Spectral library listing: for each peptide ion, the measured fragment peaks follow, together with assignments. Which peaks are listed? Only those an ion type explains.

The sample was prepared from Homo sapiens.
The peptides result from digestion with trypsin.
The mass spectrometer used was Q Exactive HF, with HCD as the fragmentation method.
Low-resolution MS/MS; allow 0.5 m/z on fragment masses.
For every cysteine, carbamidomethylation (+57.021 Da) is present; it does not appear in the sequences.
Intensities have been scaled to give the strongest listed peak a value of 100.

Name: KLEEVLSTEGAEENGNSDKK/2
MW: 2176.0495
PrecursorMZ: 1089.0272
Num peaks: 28
129.18 100 y1-H2O
242.23 22 b2
275.22 35 y2
371.18 16 b3
477.36 18 y4
482.25 16 b4-H2O
500.23 22 b4
571.40 35 a5
581.26 17 b5-H2O
599.37 43 b5
600.20 14 b5 iso1
648.36 40 y6
684.43 17 a6
712.56 32 b6
745.29 20 y7-NH3
762.38 41 y7
763.28 16 y7 iso1
874.41 18 y8-NH3
891.45 31 y8
1020.43 17 y9
1148.58 51 y11
1149.46 25 y11 iso1
1277.69 20 y12
1378.66 28 y13
1379.60 16 y13 iso1
1448.69 16 y14-NH3
1465.60 21 y14
1466.74 15 y14 iso1
Confidence: very strong

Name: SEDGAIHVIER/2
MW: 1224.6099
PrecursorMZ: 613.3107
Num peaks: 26
175.17 32 y1
189.09 39 a2
199.17 13 b2-H2O
217.11 25 b2
304.20 11 y2
327.26 45 y5^2+
332.21 11 b3
371.14 9 b4-H2O
383.85 10 y6^2+
389.11 8 b4
417.24 30 y3
432.17 8 a5
442.11 13 b5-H2O
447.92 12 y8^2+
460.17 10 b5
505.32 10 y9^2+
516.31 45 y4
636.36 8 y5-NH3
653.39 100 y5
654.37 7 y5 iso1
710.34 7 b7
766.51 45 y6
837.51 15 y7
894.56 38 y8
1009.53 53 y9
1010.58 7 y9 iso1
Confidence: very strong

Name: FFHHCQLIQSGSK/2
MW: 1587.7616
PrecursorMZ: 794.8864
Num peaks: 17
129.21 78 y1-H2O
147.13 49 y1
216.13 43 y2-H2O
234.19 34 y2
277.17 34 b2-H2O
378.20 56 y4
414.22 40 b3-H2O
432.19 100 b3
485.70 50 b7^2+
506.14 45 y5
541.25 45 a4
579.43 65 y10^2+
647.79 37 y11^2+
857.43 33 b6
970.49 44 b7
1020.46 37 y9
1157.68 56 y10
Confidence: very strong

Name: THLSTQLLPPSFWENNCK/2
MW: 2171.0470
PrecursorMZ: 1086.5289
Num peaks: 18
129.16 23 y1-H2O
239.14 100 b2
307.19 21 y2
352.17 73 b3
353.19 23 b3 iso1
421.12 28 y3
439.25 17 b4
518.21 14 y4-NH3
522.26 16 b5-H2O
535.18 23 y4
650.31 24 b6-H2O
664.37 14 y5
668.31 29 b6
669.31 16 b6 iso1
781.39 22 b7
850.37 27 y6
1261.46 22 y10-NH3
1278.51 36 y10
Confidence: very strong